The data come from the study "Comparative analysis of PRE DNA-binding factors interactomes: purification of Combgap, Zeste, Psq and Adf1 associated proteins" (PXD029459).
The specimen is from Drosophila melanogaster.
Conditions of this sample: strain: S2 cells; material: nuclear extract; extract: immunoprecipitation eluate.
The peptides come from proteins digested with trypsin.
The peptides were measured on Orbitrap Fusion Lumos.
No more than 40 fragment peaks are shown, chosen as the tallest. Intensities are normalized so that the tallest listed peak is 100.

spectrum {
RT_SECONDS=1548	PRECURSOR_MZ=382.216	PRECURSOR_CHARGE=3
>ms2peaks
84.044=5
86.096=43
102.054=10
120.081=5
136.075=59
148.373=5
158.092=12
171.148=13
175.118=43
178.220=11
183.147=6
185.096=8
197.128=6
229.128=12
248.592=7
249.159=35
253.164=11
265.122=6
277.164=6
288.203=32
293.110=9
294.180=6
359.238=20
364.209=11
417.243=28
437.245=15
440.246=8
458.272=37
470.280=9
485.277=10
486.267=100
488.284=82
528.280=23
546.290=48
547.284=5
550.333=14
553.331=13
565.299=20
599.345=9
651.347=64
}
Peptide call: LRSEIEELR (near certain, 99%)
Modifications: none
Elemental formula: C48H85N15O17
Monoisotopic mass: 1143.6248 Da
Intensity explained: 46%
Bonds covered: 5 of 8
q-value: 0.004
From protein: E3 ubiquitin-protein ligase Bre1 (Bre1, Q9VRP9)
Location: 715-723
Organism: Drosophila melanogaster
Order not shown by the fragments: L1-E4
Peaks accounted for: {"imm E-H2O": 84.044, "imm L/I": 86.096, "imm E": 102.054, "y1-NH3": 158.092, "y1": 175.118, "b2-NH3": 253.164, "y2": 288.203, "y3": 417.243, "a4": 458.272, "b4": 486.267, "y4-H2O": 528.280, "y4": 546.290, "b5": 599.345}